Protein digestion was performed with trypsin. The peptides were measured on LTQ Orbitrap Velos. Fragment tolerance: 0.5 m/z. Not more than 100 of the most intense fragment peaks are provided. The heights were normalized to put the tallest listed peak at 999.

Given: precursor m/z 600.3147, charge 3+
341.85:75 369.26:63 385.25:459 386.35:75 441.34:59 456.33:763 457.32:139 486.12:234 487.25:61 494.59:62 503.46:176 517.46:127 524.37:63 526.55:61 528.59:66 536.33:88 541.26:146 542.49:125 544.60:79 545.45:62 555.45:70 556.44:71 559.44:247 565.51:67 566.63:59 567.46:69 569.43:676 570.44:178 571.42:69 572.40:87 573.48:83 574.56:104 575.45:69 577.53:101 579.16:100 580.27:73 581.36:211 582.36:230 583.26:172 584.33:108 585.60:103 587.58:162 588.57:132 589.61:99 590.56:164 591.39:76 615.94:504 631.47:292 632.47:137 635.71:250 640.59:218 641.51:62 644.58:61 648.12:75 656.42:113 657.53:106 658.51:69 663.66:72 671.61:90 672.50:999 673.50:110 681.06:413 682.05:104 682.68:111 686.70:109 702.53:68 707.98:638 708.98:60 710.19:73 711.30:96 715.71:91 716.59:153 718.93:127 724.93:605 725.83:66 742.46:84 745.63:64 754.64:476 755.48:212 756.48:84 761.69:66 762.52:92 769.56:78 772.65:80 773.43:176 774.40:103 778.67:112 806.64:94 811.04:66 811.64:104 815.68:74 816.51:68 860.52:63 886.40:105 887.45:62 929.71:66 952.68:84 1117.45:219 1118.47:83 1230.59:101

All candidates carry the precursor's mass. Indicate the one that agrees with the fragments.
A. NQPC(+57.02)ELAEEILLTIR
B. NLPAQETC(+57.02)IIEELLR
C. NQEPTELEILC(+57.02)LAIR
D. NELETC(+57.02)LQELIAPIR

It's D: NELETC(+57.02)LQELIAPIR. How many b and y ions does each candidate match? 3 for A, 6 for B, 5 for C and 14 for D.

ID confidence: very likely
Runners-up: NELETC(+57.02)LQELLAPIR [long shot]
Labelled peaks (top candidate): 385.25 [y3]; 456.33 [y4]; 569.43 [y5]; 341.85 [y6++]; 811.64 [y7]; 778.67 [y13++]; 860.52 [b7]; 1117.45 [b9]; 559.44 [b9++]; 1230.59 [b10]; 615.94 [b10++]; 672.50 [b11++]; 707.98 [b12++]; 386.35 [y3 isotope]; 457.32 [y4 isotope]; 570.44 [y5 isotope]; 1118.47 [b9 isotope]